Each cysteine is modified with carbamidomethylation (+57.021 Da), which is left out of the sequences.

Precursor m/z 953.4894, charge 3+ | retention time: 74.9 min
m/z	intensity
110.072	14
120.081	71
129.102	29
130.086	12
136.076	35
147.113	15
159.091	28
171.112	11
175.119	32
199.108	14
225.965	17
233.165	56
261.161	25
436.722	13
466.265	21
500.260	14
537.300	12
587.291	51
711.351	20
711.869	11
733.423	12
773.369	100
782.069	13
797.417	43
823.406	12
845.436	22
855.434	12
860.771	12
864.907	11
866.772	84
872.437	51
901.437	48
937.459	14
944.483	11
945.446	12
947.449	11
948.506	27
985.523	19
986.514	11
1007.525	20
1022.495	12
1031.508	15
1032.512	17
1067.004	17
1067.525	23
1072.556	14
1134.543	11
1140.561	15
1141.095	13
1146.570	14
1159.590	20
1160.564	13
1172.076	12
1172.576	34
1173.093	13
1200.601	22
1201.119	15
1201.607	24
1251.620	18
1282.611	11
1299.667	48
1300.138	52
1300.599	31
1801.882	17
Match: FLPTGPIAM[+15.9949]LPLSDTESSLVWSTSHR
Assignment confidence: high, 99%
Also possible: none in contention
Theoretical neutral mass: 2857.4320 Da
Mass error: +5.0 ppm
Matched intensity: 55%
Protein: Ubiquinone biosynthesis monooxygenase COQ6, mitochondrial (COQ6, A0A8D2ZQV7)
Residues: 265-290
Interpreted peaks:
773.369: y6
866.772: y24(3+)
120.081: imm F
233.165: a2
587.291: y5
872.437: y7
1299.667: y24(2+)
901.437: y16(2+)
175.119: y1
159.091: imm W
261.161: b2
1200.601: y22(2+)
466.265: int PTGPI
1159.590: y10
985.523: y8
1801.882: y16
1067.004: y19(2+)
1031.508: y18(2+)
500.260: y4
199.108: int PT
110.072: imm H
1072.556: y9
436.722: y7(2+)
1022.495: y18-H2O(2+)
1172.076: y21(2+)
171.112: int PT-CO
944.483: b9

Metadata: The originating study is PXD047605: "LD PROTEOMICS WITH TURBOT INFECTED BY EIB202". The sample was prepared from Scophthalmus maximus. The sample: material: liver lipid droplets; time: 48 hours post-injection; treatment: PBS injection (control). The protease used was trypsin. Setup: Q Exactive HF, HCD.